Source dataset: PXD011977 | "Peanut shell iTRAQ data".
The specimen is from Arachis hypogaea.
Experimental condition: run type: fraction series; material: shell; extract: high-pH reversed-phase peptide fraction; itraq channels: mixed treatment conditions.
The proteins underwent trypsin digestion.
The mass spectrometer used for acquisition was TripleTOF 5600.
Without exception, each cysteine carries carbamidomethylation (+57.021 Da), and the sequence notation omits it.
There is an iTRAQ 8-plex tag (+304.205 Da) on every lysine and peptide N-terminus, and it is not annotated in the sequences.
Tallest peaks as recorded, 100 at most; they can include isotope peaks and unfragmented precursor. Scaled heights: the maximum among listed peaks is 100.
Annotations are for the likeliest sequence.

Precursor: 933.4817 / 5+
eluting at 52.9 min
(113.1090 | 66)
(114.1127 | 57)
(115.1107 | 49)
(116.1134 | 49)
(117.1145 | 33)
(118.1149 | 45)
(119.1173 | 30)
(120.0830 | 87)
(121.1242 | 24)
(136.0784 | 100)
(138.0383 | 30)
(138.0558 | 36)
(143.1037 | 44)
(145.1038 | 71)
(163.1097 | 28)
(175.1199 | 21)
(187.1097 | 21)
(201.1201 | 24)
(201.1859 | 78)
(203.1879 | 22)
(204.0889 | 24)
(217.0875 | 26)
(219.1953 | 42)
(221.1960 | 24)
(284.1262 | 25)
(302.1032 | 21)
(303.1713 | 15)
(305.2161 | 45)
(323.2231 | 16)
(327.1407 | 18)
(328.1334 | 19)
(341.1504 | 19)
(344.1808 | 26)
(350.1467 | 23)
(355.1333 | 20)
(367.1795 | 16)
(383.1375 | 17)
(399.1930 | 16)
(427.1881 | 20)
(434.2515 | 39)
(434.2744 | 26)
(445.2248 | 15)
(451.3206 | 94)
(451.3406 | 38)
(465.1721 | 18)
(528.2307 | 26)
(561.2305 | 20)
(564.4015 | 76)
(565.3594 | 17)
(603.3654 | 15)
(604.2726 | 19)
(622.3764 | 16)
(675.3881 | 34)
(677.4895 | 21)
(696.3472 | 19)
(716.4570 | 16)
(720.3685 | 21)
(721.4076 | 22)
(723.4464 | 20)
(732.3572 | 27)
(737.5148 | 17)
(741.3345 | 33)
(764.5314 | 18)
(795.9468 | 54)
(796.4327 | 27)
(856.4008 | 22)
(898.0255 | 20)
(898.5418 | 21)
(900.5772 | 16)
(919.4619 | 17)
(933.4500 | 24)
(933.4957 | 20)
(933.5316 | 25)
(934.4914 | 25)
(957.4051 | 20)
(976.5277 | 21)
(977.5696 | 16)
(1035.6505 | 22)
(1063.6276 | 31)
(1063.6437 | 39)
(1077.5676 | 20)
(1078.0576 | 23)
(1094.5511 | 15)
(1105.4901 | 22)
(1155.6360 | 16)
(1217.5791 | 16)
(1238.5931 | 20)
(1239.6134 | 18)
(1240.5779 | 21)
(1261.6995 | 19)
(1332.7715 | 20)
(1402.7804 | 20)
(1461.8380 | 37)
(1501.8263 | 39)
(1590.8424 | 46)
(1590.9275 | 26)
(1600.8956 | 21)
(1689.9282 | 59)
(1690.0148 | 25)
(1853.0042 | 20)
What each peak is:
113.1090  reporter ion
114.1127  reporter ion
115.1107  reporter ion
116.1134  reporter ion
117.1145  reporter ion
118.1149  reporter ion
119.1173  reporter ion
136.0784  immonium Y
305.2161  intact tag
344.1808  int(ETL)
451.3206  y1
528.2307  int(PTAEE)
564.4015  y2
622.3764  b5-H2O^2+
675.3881  y9^2+
677.4895  y3
737.5148  b1
764.5314  y4
795.9468  b8^2+
900.5772  b2
919.4619  y13^2+
1035.6505  a3
1063.6437  b3
1077.5676  b13^2+
1332.7715  b6
1461.8380  b7
1590.8424  b8
1689.9282  b9
1853.0042  b10
Best candidate: KYYPTAEEVYGEDVETLVMDEDEQSLEQSIIK
Conf.: fairly confident, 90%
Monoisotopic mass: 4662.3554 Da; Precursor mass error: +3.6 ppm; Share of listed intensity explained: 39%; Bonds covered: 15 of 31; Neutral mass: 4662.372 Da